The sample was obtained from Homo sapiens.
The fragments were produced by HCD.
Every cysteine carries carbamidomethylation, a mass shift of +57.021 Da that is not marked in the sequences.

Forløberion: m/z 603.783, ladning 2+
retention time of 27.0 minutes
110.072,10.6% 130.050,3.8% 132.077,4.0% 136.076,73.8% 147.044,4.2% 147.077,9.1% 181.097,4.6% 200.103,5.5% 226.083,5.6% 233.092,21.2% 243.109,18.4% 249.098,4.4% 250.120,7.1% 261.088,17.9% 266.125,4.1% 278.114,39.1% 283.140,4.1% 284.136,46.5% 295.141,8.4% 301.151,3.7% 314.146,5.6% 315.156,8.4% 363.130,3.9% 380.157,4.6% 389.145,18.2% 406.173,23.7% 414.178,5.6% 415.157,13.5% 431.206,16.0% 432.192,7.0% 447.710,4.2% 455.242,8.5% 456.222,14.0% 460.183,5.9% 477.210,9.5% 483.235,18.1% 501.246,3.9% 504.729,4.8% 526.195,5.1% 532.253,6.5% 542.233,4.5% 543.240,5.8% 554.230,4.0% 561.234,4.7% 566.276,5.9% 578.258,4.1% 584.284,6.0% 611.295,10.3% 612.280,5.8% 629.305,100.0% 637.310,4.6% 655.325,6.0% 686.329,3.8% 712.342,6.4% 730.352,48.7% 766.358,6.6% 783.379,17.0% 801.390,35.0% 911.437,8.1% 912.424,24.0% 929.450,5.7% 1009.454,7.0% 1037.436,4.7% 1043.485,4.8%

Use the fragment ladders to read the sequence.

Taking the precursor at m/z 603.783 with its charge of 2+, we get a neutral mass of 1205.551 Da.

y series, reading in from the C-terminus, initial value water plus a proton (19.018):
y1 147.077: +128.059 = Q
y2 284.136: +137.059 = H
y3 431.206: +147.070 = F
y4 532.253: +101.047 = T
y5 629.305: +97.052 = P
y6 730.352: +101.047 = T
y7 801.390: +71.038 = A
y8 929.450: +128.060 = Q
y9 1043.485: +114.035 = N
From the final y ion to the full peptide (MH+): 163.07 = Y

b-ion ladder, read starting at the N-terminus, from a single proton (1.007):
b2 278.114: +277.107 = possibly N + Y
b3 406.173: +128.059 = Q
b4 477.210: +71.037 = A
b5 578.258: +101.048 = T

With a calculated mass of 1205.547 Da, YNQATPTFHQ is the matched peptide.

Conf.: secure, 99%
Assigned peaks:
- 110.072: imm H
- 130.050: y_1-NH3
- 136.076: imm Y
- 147.077: y_1
- 200.103: int(QA)
- 243.109: int(NQ)
- 250.120: a_2
- 261.088: b_2-NH3
- 266.125: y_2-H2O
- 278.114: b_2
- 283.140: int(QAT-H2O)
- 284.136: y_2
- 301.151: int(QAT)
- 314.146: int(NQA)
- 315.156: y_5 2+
- 389.145: b_3-NH3
- 406.173: b_3
- 414.178: y_3-NH3
- 431.206: y_3
- 456.222: y_8-H2O 2+
- 460.183: b_4-NH3
- 477.210: b_4
- 483.235: int(PTFH)
- 532.253: y_4
- 561.234: b_5-NH3
- 578.258: b_5
- 611.295: y_5-H2O
- 612.280: y_5-NH3
- 629.305: y_5
- 712.342: y_6-H2O
- 730.352: y_6
- 783.379: y_7-H2O
- 801.390: y_7
- 911.437: y_8-H2O
- 912.424: y_8-NH3
- 929.450: y_8
- 1043.485: y_9